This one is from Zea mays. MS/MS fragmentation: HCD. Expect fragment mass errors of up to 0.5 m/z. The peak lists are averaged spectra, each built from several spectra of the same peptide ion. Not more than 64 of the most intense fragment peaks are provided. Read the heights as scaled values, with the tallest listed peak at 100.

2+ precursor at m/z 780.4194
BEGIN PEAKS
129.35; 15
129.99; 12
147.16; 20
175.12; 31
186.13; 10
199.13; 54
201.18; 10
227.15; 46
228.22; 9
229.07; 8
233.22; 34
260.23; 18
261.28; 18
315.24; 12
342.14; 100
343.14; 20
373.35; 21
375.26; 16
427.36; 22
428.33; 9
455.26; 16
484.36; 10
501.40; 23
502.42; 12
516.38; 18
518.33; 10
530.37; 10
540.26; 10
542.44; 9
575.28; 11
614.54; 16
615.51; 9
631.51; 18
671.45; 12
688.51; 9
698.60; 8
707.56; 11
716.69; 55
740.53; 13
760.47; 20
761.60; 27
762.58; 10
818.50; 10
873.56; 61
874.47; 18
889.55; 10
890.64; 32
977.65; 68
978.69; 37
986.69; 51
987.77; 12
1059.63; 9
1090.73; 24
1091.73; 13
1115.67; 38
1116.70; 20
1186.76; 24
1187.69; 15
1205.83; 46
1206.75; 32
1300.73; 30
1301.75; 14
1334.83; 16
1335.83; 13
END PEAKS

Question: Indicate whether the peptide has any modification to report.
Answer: None to report.

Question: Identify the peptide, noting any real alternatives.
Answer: GAPEDLSEFLQLIK
Est. probability: 99%

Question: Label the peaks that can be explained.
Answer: y8 = 977.65, y7-NH3 = 873.56, y12++ = 716.69, y10 = 1205.83, y8 isotope = 978.69, y10 isotope = 1206.75, y7 = 890.64, b12 = 1300.73, y6 = 761.60, y9 = 1090.73, y4 = 501.40, y3 = 373.35, y1 = 147.16, y2 = 260.23, y7-NH3 isotope = 874.47, y5 = 614.54, y11 = 1334.83, b12 isotope = 1301.75, y9 isotope = 1091.73, y11 isotope = 1335.83, y6 isotope = 762.58, y4-NH3 = 484.36, b10 = 1059.63, y5 isotope = 615.51

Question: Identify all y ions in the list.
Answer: y1, y2, y3, y4, y5, y6, y7, y8, y9, y10, y11 and y12.